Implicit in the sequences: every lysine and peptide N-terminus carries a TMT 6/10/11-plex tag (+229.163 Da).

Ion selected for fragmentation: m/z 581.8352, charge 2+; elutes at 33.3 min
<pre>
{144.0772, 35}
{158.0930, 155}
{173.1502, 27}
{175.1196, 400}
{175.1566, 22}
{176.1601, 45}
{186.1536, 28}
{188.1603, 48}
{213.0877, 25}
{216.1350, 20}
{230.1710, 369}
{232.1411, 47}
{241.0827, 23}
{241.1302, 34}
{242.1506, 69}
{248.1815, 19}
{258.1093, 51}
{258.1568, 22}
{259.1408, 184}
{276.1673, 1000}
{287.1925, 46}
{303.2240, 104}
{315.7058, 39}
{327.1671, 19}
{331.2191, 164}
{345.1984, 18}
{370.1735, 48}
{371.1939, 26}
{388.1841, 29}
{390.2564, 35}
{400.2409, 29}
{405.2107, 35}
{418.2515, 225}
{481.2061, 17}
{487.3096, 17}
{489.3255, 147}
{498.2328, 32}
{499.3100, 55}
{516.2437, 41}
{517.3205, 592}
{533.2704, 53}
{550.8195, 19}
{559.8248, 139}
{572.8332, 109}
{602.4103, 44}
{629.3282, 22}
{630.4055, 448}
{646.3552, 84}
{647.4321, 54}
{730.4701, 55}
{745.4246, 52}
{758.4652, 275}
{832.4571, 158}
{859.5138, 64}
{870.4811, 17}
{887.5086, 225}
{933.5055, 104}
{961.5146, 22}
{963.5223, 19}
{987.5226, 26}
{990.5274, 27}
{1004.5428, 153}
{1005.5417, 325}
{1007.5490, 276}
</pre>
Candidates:
* TSVLQETR 99%
Chemical formula: C46[13C]4H88N13[15N]O17; Calculated monoisotopic mass: 1161.6556 Da; Precursor error: +0.2 ppm; Matched intensity: 75%; Cleavages seen: 7 of 7; Precursor neutral mass: 1161.656 Da; Residues whose order the peaks leave open: none
Annotation:
175.1196: y1
276.1673: y2
405.2107: y3
533.2704: y4
646.3552: y5
745.4246: y6
832.4571: y7
331.2191: b1
418.2515: b2
517.3205: b3
630.4055: b4
758.4652: b5
887.5086: b6
158.0930: y1-NH3
258.1568: y2-H2O
259.1408: y2-NH3
388.1841: y3-NH3
516.2437: y4-NH3
629.3282: y5-NH3
400.2409: b2-H2O
499.3100: b3-H2O
870.4811: b6-NH3
303.2240: a1
390.2564: a2
489.3255: a3
602.4103: a4
730.4701: a5
859.5138: a6
572.8332: p-H2O++
242.1506: internal-LQ
258.1093: internal-QE
371.1939: internal-LQE
230.1710: whole tag

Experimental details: Organism(s): Drosophila melanogaster. Experimental condition: run type: fraction series; strain: w1118; material: thorax (skeletal muscle), male; mixed conditions: age 1 week and 8 weeks; fraction: 15. Proteins were proteolysed with trypsin. Peptides were fragmented with HCD and the spectra were recorded on Orbitrap Fusion.